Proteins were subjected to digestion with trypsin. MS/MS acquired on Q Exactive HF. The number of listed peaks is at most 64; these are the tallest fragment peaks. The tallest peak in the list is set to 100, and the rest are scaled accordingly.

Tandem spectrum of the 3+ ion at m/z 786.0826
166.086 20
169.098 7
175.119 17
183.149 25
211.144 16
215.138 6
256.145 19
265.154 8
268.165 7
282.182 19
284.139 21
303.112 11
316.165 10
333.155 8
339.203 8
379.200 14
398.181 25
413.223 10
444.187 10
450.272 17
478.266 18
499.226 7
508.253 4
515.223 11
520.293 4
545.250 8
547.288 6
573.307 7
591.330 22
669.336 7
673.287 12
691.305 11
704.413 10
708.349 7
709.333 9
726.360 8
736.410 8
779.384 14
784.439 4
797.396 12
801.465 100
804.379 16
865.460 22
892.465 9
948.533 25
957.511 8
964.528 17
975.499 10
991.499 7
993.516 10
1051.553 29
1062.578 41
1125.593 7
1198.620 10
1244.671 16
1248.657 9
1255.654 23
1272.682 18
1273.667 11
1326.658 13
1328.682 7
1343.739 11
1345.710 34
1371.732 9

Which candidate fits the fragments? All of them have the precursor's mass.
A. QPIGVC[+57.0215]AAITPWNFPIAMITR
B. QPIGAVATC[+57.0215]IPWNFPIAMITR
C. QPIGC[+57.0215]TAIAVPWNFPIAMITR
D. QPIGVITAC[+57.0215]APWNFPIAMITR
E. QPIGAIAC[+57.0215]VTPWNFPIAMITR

A, sequence QPIGVC[+57.0215]AAITPWNFPIAMITR.

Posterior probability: 99%
Peak labels:
ion	m/z
y1	175.119
internal-PI-CO	183.149
internal-PI	211.144
internal-IT	215.138
internal-PW-CO	256.145
internal-PIG	268.165
internal-PIA	282.182
internal-PW	284.139
internal-C[+57.0215]AA	303.112
b3	339.203
b4-NH3	379.200
internal-PWN	398.181
internal-PIAM	413.223
b5-NH3	478.266
internal-TPWN	499.226
y4	520.293
internal-PWNF	545.250
y5	591.330
y6	704.413
b7-H2O	708.349
b7-NH3	709.333
b7	726.360
b8-H2O	779.384
y7-NH3	784.439
b8	797.396
y7	801.465
b9-H2O	892.465
y8	948.533
b10-H2O	993.516
y9	1062.578
y10	1248.657
y11-NH3	1328.682
y11	1345.710